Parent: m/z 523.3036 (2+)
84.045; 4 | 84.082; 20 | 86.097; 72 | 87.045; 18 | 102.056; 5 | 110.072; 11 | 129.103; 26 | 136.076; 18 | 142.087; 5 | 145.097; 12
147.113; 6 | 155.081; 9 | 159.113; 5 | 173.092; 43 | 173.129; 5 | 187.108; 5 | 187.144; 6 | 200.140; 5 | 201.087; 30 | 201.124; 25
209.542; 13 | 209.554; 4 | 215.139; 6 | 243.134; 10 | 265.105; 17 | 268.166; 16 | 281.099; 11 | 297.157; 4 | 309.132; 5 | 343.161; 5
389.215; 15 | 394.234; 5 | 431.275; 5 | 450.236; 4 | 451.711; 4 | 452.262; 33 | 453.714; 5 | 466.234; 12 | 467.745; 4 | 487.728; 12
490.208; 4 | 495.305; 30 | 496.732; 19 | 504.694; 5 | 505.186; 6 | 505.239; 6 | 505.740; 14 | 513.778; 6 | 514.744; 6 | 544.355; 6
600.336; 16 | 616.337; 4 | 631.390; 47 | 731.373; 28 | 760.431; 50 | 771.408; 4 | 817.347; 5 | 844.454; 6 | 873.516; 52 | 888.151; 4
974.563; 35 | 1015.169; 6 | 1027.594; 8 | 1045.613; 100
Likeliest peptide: ATLESIQRK (0.99)
Theoretical neutral mass: 1044.5928 Da | Mass error: -0.1 ppm | Bonds covered: 7 of 8 | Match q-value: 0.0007 | Taxon: Homo sapiens | Precursor neutral mass: 1044.593 Da | Stretches of unproven order: Q7-R8
Fragment ions: immonium E-H2O = 84.045, immonium K-NH3 = 84.082, immonium L/I = 86.097, immonium E = 102.056, y1-H2O = 129.103, a2 = 145.097, y1 = 147.113, b2-H2O = 155.081, b2 = 173.092, b3-H2O = 268.166, y3 = 431.275, y4 = 544.355, y5 = 631.390, y6 = 760.431, y7 = 873.516, y8 = 974.563

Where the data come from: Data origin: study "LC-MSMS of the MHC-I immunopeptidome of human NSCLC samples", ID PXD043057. The sample was obtained from Homo sapiens. Sample details: material: lung tumor tissue; clinical group: non-small cell lung carcinoma; extract: MHC class I immunoprecipitation (W6/32), eluted peptides. These peptides were analyzed without prior protease digestion. MS used: orbitrap.